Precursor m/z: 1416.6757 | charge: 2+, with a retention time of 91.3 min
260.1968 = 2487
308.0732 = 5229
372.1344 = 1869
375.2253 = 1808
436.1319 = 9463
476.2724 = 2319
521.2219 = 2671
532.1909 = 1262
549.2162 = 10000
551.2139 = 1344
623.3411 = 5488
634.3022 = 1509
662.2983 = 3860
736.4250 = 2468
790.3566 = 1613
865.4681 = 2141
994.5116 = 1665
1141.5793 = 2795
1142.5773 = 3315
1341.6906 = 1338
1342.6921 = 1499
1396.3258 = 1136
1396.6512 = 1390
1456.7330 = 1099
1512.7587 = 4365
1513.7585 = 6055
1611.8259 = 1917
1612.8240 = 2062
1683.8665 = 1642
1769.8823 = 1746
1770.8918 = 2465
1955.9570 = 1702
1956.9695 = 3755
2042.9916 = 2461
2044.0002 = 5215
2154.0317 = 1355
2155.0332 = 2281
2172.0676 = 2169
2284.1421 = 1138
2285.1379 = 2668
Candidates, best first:
1) C[Carbamidomethyl]M[Oxidation]QLLQSGESAVGNSIFEEIFTDLK	secure, 99%
Elemental formula: C122H194N30O43S2 | Precursor mass error: +0.4 ppm | Explained intensity: 92% | Bond coverage: 18 of 24 | Protein's organism: Entamoeba histolytica | Neutral mass: 2831.337 Da
Fragment annotation:
b4 549.2162
b3 436.1319
y13 13C 1513.7585
y5 623.3411
b2 308.0732
y19 13C 2044.0002
y13 1512.7587
b5 662.2983
y18 13C 1956.9695
y21++ 1142.5773
y9 1141.5793
a4 521.2219
y21 13C 2285.1379
y2 260.1968
y6 736.4250
y16 13C 1770.8918
y19 2042.9916
y4 476.2724
y20-NH3 13C 2155.0332
y7 865.4681
y14 13C 1612.8240
y14 1611.8259
b3-CH4SO 372.1344
y3 375.2253
y16 1769.8823
y18 1955.9570
y8 994.5116
b6 790.3566
a5 634.3022
y11 13C 1342.6921
y20-NH3 2154.0317
y11 1341.6906
b4-NH3 532.1909
y21 2284.1421

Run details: Sample species: Entamoeba histolytica HM-1:IMSS. The proteins underwent trypsin digestion. Acquisition was done on Orbitrap Fusion Lumos.